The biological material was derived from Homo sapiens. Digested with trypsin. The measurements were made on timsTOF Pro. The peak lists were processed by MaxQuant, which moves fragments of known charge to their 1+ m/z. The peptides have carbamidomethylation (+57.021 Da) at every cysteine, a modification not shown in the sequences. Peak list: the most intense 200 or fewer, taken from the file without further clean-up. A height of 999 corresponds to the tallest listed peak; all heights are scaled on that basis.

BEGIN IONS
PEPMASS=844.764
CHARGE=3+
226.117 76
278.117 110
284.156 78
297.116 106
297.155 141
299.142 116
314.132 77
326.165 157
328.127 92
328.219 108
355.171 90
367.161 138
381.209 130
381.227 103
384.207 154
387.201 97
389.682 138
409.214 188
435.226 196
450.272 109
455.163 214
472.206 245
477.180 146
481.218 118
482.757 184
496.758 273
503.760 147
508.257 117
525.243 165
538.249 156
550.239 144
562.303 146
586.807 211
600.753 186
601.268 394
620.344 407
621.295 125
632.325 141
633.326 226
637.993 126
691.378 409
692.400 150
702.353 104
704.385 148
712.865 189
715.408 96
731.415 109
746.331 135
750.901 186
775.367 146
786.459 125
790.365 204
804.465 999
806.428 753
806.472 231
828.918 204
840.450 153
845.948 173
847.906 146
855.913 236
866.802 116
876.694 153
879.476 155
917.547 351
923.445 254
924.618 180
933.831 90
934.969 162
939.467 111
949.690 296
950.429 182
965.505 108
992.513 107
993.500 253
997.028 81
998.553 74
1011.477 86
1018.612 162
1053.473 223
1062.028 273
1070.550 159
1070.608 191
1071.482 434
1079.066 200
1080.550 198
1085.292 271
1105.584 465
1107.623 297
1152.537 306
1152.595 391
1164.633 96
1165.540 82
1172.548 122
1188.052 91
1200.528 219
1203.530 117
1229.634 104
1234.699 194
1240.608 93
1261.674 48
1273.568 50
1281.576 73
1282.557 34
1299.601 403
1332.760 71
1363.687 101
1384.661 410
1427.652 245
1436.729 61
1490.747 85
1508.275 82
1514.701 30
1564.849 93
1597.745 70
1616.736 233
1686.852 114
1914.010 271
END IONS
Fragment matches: y6 = 620.344; y7 = 691.378; y8 = 804.465; y9 = 917.547; y10 = 1018.612; y13 = 1332.760; y18 = 1914.010; y20++ = 1079.066; y21++ = 1152.595; b10 = 1200.528; b11 = 1299.601; b12 = 1427.652; b13 = 1514.701; y8-H2O = 786.459; y9-H2O++ = 450.272; y20-NH3++ = 1070.550; b5-H2O = 601.268; b11-H2O = 1281.576; b11-NH3 = 1282.557; b14-H2O = 1597.745; b15-H2O++ = 855.913; int(NHTQ) = 481.218
Rank 1: DLFENTNHTQVQSTLLALASMAK 0.99
Bonds covered: 11 of 22
Protein match: Calponin-1 (CNN1, P51911)
Position in protein: 110-132
Organism: Homo sapiens
Precursor neutral mass: 2531.270 Da
Peptide ends: one end was not made by the enzyme